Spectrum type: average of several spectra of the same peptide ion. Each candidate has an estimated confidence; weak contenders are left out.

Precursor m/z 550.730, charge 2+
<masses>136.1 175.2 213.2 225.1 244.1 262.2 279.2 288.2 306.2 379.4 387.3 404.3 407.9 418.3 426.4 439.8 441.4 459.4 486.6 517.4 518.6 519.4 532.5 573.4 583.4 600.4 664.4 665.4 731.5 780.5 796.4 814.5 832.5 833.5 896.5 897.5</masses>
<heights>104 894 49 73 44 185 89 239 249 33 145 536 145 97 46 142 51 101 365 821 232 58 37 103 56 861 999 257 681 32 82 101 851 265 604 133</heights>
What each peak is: 175.2 = y1; 288.2 = b3-H2O; 306.2 = b3; 387.3 = y3-NH3; 404.3 = y3; 439.8 = y7-H2O++; 517.4 = y4; 664.4 = y5; 665.4 = y5 13C; 896.5 = y7; 897.5 = y7 13C
Top candidate: GM[+15.9949]TMM[+15.9949]LNDR
Chance of being right: 98%
Could also be: none close
Modifications: oxidation on M2 and oxidation on M5; Chemical formula: C41H73N13O16S3; Calculated monoisotopic mass: 1099.4460 Da; Share of listed intensity explained: 51%; Backbone bonds with an ion: 6 of 8; From protein: Sucrose synthase 2 (SUS1, P49036); Position in protein: 194-202

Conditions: The sample was obtained from Zea mays. The spectra were recorded with HCD fragmentation. The fragment scans are low resolution (about ±0.5 m/z).